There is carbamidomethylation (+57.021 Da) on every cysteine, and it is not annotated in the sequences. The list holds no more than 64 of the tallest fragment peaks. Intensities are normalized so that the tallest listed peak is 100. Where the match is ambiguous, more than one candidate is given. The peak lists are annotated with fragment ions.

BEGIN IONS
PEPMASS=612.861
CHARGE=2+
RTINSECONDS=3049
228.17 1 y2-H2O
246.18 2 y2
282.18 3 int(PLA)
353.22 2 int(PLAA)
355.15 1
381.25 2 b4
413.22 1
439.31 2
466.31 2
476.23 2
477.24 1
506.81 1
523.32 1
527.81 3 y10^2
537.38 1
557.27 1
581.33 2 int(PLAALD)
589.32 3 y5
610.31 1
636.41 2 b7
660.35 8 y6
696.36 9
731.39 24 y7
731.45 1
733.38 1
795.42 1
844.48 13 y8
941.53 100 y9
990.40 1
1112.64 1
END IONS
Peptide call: LGIPLAALDDVK (99%)
Calculated mass: 1223.7125 Da | Intensity explained: 85% | Bond coverage: 7 of 11 | Protein match: Ribose-5-phosphate isomerase A (rpiA, B8GYT0) | Position in protein: 63-74 | Precursor neutral mass: 1223.707 Da | Specificity: one end was not made by the enzyme | Order not fixed by the main ion series: L1-G2, L8-D10, V11-K12

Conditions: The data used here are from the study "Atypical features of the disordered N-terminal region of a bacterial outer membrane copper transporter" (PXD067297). Sampled organism(s): Caulobacter vibrioides NA1000. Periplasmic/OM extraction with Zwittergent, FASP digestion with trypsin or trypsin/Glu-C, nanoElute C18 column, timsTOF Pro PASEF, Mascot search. Recorded for this sample: strain: NA1000; medium: PYE. Proteins were cut into peptides with trypsin. Data were collected on timsTOF Pro.